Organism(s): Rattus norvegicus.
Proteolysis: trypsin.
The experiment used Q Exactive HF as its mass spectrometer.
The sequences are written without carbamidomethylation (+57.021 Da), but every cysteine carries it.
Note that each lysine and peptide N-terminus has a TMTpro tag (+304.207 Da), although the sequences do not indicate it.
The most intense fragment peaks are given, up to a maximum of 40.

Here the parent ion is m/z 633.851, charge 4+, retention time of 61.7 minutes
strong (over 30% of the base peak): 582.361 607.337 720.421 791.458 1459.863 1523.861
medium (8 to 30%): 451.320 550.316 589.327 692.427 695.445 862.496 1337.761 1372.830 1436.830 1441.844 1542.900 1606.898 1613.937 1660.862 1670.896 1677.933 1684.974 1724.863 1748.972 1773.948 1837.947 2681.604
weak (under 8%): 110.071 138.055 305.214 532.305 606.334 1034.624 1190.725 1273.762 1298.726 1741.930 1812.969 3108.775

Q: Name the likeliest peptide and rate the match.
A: SGTGIAAM(ox)SVM(ox)RPELIMK
ID confidence: very strong
Alternatives: none

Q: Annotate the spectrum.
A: 305.214 [whole tag], 451.320 [y1+], 532.305 [b3-H2O+], 550.316 [b3+], 582.361 [y2+], 589.327 [b4-H2O+], 607.337 [b4+], 692.427 [a5+], 695.445 [y3+], 720.421 [b5+], 791.458 [b6+], 862.496 [b7+], 1034.624 [y6+], 1190.725 [y7+], 1273.762 [y8-CH4SO+], 1337.761 [y8+], 1372.830 [y9-CH4SO+], 1436.830 [y9+], 1459.863 [y10-CH4SO+], 1523.861 [y10+], 1606.898 [y11-CH4SO+], 1660.862 [b14-CH4SO+], 1670.896 [y11+], 1677.933 [y12-CH4SO+], 1724.863 [b14+], 1741.930 [y12+], 1748.972 [y13-CH4SO+], 1773.948 [b15-CH4SO+], 1812.969 [y13+], 1837.947 [b15+]